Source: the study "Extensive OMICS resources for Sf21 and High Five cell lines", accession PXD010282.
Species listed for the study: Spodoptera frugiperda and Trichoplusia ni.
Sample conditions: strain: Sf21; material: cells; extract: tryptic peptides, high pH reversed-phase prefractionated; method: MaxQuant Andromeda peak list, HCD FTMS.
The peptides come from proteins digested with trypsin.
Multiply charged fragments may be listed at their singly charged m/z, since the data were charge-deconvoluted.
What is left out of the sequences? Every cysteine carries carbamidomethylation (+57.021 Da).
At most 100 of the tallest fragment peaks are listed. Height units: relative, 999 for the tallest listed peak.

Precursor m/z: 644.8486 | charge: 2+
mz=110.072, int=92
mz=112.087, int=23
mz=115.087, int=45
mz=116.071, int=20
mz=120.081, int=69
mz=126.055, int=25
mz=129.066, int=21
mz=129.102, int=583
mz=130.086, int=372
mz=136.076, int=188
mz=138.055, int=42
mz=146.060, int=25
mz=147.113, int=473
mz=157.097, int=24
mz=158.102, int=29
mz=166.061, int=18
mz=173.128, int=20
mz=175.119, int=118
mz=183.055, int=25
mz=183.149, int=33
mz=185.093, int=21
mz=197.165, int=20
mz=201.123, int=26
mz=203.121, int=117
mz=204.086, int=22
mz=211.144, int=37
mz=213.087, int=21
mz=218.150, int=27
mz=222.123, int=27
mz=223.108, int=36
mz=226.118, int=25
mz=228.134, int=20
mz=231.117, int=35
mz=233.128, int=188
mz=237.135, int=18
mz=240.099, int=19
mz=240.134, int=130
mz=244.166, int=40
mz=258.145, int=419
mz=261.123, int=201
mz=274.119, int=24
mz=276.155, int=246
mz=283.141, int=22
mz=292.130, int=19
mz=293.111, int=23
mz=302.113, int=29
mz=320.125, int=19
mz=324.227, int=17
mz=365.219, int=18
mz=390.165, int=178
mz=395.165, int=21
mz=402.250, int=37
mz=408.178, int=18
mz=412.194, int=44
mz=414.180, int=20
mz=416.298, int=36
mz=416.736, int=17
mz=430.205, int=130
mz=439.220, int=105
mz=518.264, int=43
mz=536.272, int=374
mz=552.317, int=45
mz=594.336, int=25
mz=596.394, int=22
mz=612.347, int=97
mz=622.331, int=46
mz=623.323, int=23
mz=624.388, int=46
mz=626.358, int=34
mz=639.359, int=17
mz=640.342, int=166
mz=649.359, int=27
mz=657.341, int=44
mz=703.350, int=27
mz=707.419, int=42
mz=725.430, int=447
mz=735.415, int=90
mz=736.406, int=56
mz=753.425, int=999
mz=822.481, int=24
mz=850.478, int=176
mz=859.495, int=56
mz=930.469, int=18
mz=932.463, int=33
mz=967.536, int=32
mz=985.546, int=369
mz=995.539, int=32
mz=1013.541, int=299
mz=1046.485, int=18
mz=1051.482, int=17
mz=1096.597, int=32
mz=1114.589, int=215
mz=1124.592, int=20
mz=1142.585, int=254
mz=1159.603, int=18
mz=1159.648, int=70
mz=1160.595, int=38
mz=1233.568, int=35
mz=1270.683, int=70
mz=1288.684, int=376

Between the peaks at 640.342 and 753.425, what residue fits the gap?
Subtraction gives 113.083, which matches the residue mass of leucine or isoleucine (L/I) (113.084).

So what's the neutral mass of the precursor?
1287.683 Da, i.e. (m/z − 1.00728) × 2.

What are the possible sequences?
EGSRPLLPYEK 99%

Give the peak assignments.
  753.425 b7
  129.102 y1-H2O
  147.113 y1
  725.430 a7
  258.145 y2-H2O
  1288.684 precursor
  536.272 y4
  130.086 y1-NH3
  985.546 a9
  1013.541 b9
  1142.585 b10
  276.155 y2
  1114.589 a10
  261.123 PY internal
  136.076 imm. Y
  233.128 PY-CO internal
  390.165 PYE internal
  850.478 b8
  640.342 b6
  430.205 b4
  439.220 y3
  612.347 a6
  735.415 b7-H2O
  1159.648 y10
  859.495 y7
  736.406 b7-NH3
  622.331 b6-H2O
  412.194 b4-H2O
  518.264 y4-H2O
  211.144 PL internal
  183.149 PL-CO internal
  995.539 b9-H2O
  649.359 y5
  822.481 a8
  293.111 YE internal
  112.087 imm. R-NH3
  324.227 PLL internal
  416.736 b8-H2O++

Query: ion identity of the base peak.
The peak at m/z 753.425 belongs to b7, i.e. the first 7 residues (EGSRPLL), charge 1+.

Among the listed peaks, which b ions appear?
b4, b6, b7, b8, b9 and b10.

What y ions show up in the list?
y1, y2, y3, y4, y5, y7 and y10.